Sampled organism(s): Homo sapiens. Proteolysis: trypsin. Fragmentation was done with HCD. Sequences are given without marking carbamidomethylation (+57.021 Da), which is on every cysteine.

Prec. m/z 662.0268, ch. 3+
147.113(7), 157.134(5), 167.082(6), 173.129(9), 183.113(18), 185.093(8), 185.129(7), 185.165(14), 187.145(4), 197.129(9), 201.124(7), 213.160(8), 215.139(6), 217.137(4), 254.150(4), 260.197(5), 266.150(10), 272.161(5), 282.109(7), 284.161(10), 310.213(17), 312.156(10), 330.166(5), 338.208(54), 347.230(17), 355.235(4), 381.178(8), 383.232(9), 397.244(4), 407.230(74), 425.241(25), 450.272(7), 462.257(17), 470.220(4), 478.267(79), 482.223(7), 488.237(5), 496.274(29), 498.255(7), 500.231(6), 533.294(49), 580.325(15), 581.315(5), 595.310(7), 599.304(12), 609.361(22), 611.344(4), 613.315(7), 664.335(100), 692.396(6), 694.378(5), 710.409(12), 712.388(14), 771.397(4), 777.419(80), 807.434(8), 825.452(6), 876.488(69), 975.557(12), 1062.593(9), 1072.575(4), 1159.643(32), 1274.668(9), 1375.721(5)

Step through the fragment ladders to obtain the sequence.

Precursor at m/z 662.0268 and 3+, hence neutral mass 1983.059 Da.

Stepping through the y ions from the C-terminus, beginning from water plus a proton (19.018):
y1 147.113: +128.095 = K
y2 260.197: +113.084 = L/I
y3 347.230: +87.033 = S
y4 462.257: +115.027 = D
y5 533.294: +71.037 = A
y6 664.335: +131.041 = M
y7 777.419: +113.084 = L/I
y8 876.488: +99.069 = V
y9 975.557: +99.069 = V
y10 1062.593: +87.036 = S
y11 1159.643: +97.050 = P
y12 1274.668: +115.025 = D
y13 1375.721: +101.053 = T
Delta (MH+ - last y): 608.34 = a gap of unknown composition

Take a proton (1.007) as the start and read the b series from the N-terminus:
b? 338.208: +337.201 = a gap of unknown composition
b? 425.241: +87.033 = S
b? 496.274: +71.033 = A
b? 609.361: +113.087 = L/I
b? 710.409: +101.048 = T

Result: [gap 337.201]SALTDPSVVLMADSLK, incomplete where a mass is shown. I and L are not distinguished.

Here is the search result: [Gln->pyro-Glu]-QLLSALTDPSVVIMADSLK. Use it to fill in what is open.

337.201: [Gln->pyro-Glu]-QLL, 337.200 by calculation
Calculated mass 1983.060 Da; observed 1983.059 Da.

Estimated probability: 0.99
What each peak is: y1 at 147.113 | y2 at 260.197 | y3 at 347.230 | y4 at 462.257 | y5 at 533.294 | y6 at 664.335 | y7 at 777.419 | y8 at 876.488 | y9 at 975.557 | y10 at 1062.593 | y11 at 1159.643 | y11++ at 580.325 | y12 at 1274.668 | y13 at 1375.721 | b3 at 338.208 | b4 at 425.241 | b5 at 496.274 | b6 at 609.361 | b7 at 710.409 | b4-H2O at 407.230 | b5-H2O at 478.267 | b7-H2O at 692.396 | b8-H2O at 807.434 | a2 at 197.129 | a3 at 310.213 | a4 at 397.244 | int. AL-CO at 157.134 | int. PS-H2O at 167.082 | int. LS-CO at 173.129 | int. LS-H2O at 183.113 | int. PS at 185.093 | int. AL at 185.129 | int. VI-CO at 185.165 | int. LT-CO at 187.145 | int. LS at 201.124 | int. VI at 213.160 | int. LT at 215.139 | int. LSA-H2O at 254.150 | int. PSV-H2O at 266.150 | int. LSA at 272.161 | int. PSV at 284.161 | int. LTD-H2O at 312.156 | int. LTD at 330.166 | int. PSVV at 383.232